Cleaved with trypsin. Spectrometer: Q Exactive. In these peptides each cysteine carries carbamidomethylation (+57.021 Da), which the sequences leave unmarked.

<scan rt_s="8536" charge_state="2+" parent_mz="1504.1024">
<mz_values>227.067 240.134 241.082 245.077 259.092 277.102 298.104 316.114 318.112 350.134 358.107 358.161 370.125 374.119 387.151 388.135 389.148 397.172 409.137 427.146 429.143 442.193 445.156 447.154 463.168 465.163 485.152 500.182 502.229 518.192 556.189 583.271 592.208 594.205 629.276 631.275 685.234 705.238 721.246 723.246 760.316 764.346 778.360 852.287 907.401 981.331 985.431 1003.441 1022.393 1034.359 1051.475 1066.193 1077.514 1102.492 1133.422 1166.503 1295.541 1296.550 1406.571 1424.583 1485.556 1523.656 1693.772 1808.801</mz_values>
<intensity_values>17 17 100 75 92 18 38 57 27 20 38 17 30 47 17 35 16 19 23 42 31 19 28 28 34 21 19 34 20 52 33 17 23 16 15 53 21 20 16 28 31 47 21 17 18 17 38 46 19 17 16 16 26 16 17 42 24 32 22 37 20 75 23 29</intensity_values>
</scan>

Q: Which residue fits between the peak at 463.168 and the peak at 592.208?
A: That is a gap of 129.040, so it matches glutamate (E) (residue mass 129.043).

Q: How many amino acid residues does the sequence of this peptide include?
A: Peptide length = 26 residues.

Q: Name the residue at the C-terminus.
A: E, that is, glutamate.

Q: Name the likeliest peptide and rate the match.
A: EDMAALEKDYEEVGLDSFDEEEEGEE
Estimated probability: 99%

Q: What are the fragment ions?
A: b(2)-H2O (227.067), b(2) (245.077), y(2)-H2O (259.092), y(2) (277.102), y(3)-H2O (316.114), int. DMA (318.112), int. DSF (350.134), b(3)-H2O (358.107), int. EEV (358.161), int. EEE-H2O (370.125), int. DEE (374.119), int. EEE (388.135), int. DMAA (389.148), b(4)-H2O (429.143), y(4)-H2O (445.156), b(4) (447.154), y(4) (463.168), int. DSFD (465.163), b(5)-H2O (500.182), b(5) (518.192), y(5) (592.208), b(6) (631.275), y(6) (721.246), b(7) (760.316), b(9)-H2O (985.431), b(9) (1003.441), b(10) (1166.503), b(11) (1295.541), b(11)+i (1296.550), b(12)-H2O (1406.571), b(12) (1424.583), b(13) (1523.656), b(15) (1693.772), b(16) (1808.801)